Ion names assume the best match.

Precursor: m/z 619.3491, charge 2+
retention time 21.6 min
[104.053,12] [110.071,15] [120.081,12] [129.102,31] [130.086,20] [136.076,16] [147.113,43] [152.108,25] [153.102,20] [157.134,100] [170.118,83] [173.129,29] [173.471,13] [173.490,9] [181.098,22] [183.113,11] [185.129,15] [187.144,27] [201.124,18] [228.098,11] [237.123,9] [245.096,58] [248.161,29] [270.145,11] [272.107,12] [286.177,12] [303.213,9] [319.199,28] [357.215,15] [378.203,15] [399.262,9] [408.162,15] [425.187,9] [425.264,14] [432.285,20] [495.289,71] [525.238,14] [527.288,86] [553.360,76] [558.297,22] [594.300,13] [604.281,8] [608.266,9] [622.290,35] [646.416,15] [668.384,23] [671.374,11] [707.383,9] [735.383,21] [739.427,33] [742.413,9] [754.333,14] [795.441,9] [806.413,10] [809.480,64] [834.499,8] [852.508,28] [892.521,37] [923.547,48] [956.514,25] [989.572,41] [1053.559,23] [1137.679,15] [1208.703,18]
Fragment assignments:
- y1 +K, 147.113
- y2 +T, 248.161
- y3 +A, 319.199
- y4 +I, 432.285
- y5 +K(hib), 646.416
- y6 +Y, 809.480
- y7 +M(ox), 956.514
- y8 +P, 1053.559
- y8++, 527.288
- b2 +AI, 185.129
- b6, 806.413
- y1-H2O, 129.102
- y1-NH3, 130.086
- y7-CH4SO, 892.521
- y8-CH4SO, 989.572
- y8-CH4SO++, 495.289
- b6-CH4SO, 742.413
- a2, 157.134
- int(IAT), 286.177
- int(K(hib)IA), 399.262
- int(PM(ox)Y), 408.162
- int(M(ox)YK(hib)), 525.238
- int(PM(ox)YK(hib)), 622.290
- immonium M, 104.053
- immonium Y, 136.076
Ranking:
- AIPM(ox)YK(hib)IATK - 90%
Modified residues: oxidation on M4 and hydroxyisobutyrylation on K6
Monoisotopic mass: 1236.6788 Da
Explained intensity: 49%
Bond coverage: 8 of 9
Protein match: V-type proton ATPase subunit E 1 (Atp6v1e1, P50518)
Position in protein: 151-160
Measured neutral mass: 1236.684 Da
Order taken from the database: A1-I2

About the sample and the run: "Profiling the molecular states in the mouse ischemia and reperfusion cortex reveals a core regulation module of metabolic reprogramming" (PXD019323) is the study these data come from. Organism of origin: Mus musculus. Peptides were produced with trypsin as the protease. MS/MS on Q Exactive Plus, fragmentation by HCD.